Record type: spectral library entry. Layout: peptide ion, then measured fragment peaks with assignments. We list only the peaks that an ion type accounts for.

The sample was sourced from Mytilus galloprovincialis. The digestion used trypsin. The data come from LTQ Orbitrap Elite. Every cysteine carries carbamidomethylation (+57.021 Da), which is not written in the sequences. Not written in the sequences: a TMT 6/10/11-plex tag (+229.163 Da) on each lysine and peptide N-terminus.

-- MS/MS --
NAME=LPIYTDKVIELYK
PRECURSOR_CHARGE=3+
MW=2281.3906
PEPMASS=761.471
m/z 230.170 rel_int 100 annotation cleaved tag
m/z 343.254 rel_int 45 annotation b1
m/z 315.259 rel_int 35 annotation a1
m/z 781.468 rel_int 17 annotation y4
m/z 894.551 rel_int 17 annotation y5
m/z 652.422 rel_int 14 annotation y3
m/z 376.276 rel_int 12 annotation y1
m/z 932.525 rel_int 12 annotation b6
m/z 539.338 rel_int 11 annotation y2
m/z 947.539 rel_int 7 annotation PIYTDK internal
m/z 553.391 rel_int 7 annotation b3
m/z 993.615 rel_int 6 annotation y6
m/z 763.453 rel_int 5 annotation y4-H2O
m/z 1730.003 rel_int 5 annotation y10
m/z 590.281 rel_int 4 annotation PIYTD internal
m/z 136.076 rel_int 4 annotation imm. Y
m/z 525.396 rel_int 3 annotation a3
m/z 440.307 rel_int 3 annotation b2
m/z 865.506 rel_int 2 annotation y10^2
m/z 475.254 rel_int 2 annotation PIYT internal
Match probability: 0.99